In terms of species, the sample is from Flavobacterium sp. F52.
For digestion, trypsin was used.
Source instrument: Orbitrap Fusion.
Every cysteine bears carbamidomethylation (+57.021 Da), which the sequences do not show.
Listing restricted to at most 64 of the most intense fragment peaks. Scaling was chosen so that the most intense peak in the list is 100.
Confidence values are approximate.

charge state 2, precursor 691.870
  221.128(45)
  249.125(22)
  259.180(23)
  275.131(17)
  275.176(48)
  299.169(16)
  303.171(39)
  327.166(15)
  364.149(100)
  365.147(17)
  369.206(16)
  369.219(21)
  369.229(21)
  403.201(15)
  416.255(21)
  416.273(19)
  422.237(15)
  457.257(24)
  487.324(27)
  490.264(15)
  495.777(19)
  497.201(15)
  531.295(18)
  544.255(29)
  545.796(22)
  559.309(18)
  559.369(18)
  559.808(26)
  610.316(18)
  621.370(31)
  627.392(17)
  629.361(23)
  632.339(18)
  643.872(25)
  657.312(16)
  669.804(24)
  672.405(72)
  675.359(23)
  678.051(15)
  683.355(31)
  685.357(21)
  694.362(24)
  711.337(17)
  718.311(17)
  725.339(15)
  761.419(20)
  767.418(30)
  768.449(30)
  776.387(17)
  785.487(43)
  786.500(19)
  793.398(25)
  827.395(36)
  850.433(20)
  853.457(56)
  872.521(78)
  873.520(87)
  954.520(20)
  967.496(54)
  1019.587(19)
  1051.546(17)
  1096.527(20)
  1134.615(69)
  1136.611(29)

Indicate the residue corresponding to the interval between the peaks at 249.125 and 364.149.
Peak-to-peak difference 115.024; matches aspartate (D), residue mass 115.027.

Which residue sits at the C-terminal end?
K (lysine).

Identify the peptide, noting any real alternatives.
{"TFDFSLNAGLGLK": "99%"}

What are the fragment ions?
[(221.128, "a2"), (249.125, "b2"), (299.169, "int LNA"), (364.149, "b3"), (487.324, "y5"), (497.201, "int FDFS"), (632.339, "y12-H2O++"), (672.405, "y7"), (683.355, "prec-NH3++"), (711.337, "b6"), (785.487, "y8"), (872.521, "y9"), (873.520, "y9 13C"), (1019.587, "y10"), (1134.615, "y11")]